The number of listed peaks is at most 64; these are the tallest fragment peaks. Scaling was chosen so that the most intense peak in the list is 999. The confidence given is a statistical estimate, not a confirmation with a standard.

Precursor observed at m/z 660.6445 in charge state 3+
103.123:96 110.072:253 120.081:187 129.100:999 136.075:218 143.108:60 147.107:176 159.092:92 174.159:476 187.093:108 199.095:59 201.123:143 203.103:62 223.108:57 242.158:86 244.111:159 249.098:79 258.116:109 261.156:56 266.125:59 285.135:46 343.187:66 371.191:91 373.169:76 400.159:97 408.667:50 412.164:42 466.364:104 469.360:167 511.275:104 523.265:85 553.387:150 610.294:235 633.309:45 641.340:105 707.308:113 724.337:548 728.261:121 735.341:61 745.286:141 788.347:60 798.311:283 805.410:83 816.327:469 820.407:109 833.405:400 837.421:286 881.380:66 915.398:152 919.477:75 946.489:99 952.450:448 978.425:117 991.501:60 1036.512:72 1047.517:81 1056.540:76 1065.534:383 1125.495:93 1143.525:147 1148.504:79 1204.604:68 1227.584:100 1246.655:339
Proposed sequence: QHYSDNAVLDINSSNFR
Conf.: secure, 99%
Mods: none
Measured neutral mass: 1978.912 Da
Termini: one end was not made by the enzyme
Order not fixed by the main ion series: Q1-H2, Y3-N6, S14-R17
Marked peaks:
y6	724.34
b7	816.33
y8	952.45
y9	1065.53
y7	837.42
b7-H2O	798.31
H immonium	110.07
y5	610.29
Y immonium	136.08
F immonium	120.08
b8	915.40
b6	745.29
b6-NH3	728.26
y6-NH3	707.31
b7-NH3^2	400.16
b10-H2O	1125.50
y4	523.27
y9-H2O	1047.52
b2-NH3	249.10
b2	266.13
b7^2	408.67
b3-NH3	412.16

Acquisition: The peptides come from proteins digested with trypsin.